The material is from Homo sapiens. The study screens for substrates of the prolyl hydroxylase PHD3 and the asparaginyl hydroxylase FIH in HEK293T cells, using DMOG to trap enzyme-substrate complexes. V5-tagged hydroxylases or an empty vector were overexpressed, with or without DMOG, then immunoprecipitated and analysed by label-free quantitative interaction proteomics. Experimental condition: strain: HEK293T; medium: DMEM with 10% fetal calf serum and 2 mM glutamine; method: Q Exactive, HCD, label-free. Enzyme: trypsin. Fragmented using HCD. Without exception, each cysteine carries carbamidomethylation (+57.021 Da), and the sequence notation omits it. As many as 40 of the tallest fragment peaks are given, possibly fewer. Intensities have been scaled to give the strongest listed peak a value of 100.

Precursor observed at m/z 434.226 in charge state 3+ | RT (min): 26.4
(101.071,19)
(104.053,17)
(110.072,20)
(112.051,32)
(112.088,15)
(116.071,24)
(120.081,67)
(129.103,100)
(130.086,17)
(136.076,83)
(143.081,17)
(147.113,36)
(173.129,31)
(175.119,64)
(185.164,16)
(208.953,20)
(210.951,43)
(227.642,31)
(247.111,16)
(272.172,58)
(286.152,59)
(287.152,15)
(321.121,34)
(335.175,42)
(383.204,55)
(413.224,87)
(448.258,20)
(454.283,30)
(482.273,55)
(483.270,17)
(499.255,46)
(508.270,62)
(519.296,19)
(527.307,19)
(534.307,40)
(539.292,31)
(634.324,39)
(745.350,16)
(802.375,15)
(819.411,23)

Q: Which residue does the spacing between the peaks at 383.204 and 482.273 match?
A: The interval measures 99.069 and matches valine (V), residue mass 99.068.

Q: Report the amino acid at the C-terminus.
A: Residue: lysine (K).

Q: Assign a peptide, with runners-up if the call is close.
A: REPVGQDALGMK (high)

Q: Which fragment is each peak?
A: imm Q at 101.071 | imm M at 104.053 | imm R-NH3 at 112.088 | y1-H2O at 129.103 | y1-NH3 at 130.086 | y1 at 147.113 | b2 at 286.152 | y3 at 335.175 | b3 at 383.204 | y4 at 448.258 | b4 at 482.273 | y10++ at 508.270 | y5 at 519.296 | b5 at 539.292 | y6 at 634.324 | y7-NH3 at 745.350 | y8-NH3 at 802.375 | y8 at 819.411

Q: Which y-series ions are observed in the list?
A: y1, y3, y4, y5, y6, y8 and y10.

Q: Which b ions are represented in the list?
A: b2, b3, b4 and b5.

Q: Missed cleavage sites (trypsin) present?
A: Yes: after R1 (1 in all).

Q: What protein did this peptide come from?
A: Neurogenic locus notch homolog protein 3 (NOTCH3, Q9UM47), residues 1694 to 1705.